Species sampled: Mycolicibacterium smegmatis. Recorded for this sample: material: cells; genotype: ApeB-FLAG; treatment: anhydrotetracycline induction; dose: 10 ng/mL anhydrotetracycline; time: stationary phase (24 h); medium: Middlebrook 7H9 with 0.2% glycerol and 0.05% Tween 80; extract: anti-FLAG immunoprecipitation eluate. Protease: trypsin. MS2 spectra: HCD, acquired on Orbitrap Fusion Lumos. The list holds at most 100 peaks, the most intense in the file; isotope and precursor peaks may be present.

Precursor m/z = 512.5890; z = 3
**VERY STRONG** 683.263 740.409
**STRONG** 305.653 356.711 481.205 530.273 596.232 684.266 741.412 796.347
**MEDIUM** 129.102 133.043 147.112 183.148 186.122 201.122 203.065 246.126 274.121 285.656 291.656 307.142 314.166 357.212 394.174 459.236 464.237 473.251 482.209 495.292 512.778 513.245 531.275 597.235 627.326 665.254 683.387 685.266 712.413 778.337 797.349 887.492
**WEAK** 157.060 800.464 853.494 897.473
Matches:
  [Carbamidomethyl]-C[Carbamidomethyl]LKAPILSDSSC[Carbamidomethyl]K (confidence 0.55)
  C[Carbamidomethyl]LK[Carbamidomethyl]APILSDSSC[Carbamidomethyl]K (confidence 0.35)
Protein's organism: Bos taurus
Ions assigned for the leading candidate: 129.102 y1-H2O, 133.043 imm. C(cam), 147.112 y1, 201.122 internal-LS, 203.065 internal-SD, 305.653 b5-NH3++, 307.142 y2, 314.166 b5++, 394.174 y3, 459.236 b3, 481.205 y4, 482.209 y4 isotope, 530.273 b4, 531.275 b4 isotope, 596.232 y5, 597.235 y5 isotope, 627.326 b5, 665.254 y6-H2O, 683.263 y6, 684.266 y6 isotope, 685.266 y6 2nd isotope, 712.413 a6, 740.409 b6, 741.412 b6 isotope, 778.337 y7-H2O, 796.347 y7, 797.349 y7 isotope, 853.494 b7